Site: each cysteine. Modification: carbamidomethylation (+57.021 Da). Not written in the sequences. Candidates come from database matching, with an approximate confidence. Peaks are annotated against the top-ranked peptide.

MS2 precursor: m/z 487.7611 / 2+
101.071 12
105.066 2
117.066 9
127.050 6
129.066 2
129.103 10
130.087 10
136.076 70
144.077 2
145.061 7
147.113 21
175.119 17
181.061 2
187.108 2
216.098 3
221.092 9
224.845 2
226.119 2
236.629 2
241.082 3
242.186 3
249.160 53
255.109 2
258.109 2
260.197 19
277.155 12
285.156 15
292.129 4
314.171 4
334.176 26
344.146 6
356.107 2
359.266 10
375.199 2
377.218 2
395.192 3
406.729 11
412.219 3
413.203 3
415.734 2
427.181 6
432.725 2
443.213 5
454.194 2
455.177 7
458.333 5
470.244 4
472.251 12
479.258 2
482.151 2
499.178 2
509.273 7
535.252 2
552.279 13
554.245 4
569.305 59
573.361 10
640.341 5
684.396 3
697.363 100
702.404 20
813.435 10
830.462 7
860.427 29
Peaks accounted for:
147.11 → y1 +K
260.20 → y2 +I
359.27 → y3 +V
458.33 → y4 +V
573.36 → y5 +D
702.40 → y6 +E
830.46 → y7 +Q
415.73 → y7^2
145.06 → b2 +GS
129.10 → y1-H2O
130.09 → y1-NH3
242.19 → y2-H2O
684.40 → y6-H2O
813.44 → y7-NH3
406.73 → y7-H2O^2
127.05 → b2-H2O
255.11 → b3-H2O
499.18 → b5-H2O
117.07 → a2
314.17 → DVV internal
344.15 → EDV internal
443.21 → EDVV internal
101.07 → imm Q
Best candidate: GSQEDVVIK
How sure: 99%
Alternative assignments: none found
Modifications: none | Elemental formula: C41H71N11O16 | Calculated mass: 973.5080 Da | Error: -0.4 ppm | Bonds covered: 7 of 8 | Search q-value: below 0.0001 | Measured neutral mass: 973.508 Da

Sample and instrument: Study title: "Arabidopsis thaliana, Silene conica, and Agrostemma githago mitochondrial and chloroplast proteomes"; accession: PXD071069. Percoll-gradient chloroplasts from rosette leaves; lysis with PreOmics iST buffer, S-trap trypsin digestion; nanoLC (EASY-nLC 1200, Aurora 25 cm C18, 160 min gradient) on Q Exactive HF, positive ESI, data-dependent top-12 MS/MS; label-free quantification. The digesting enzyme was trypsin. Spectra from Q Exactive HF, fragmentation method HCD.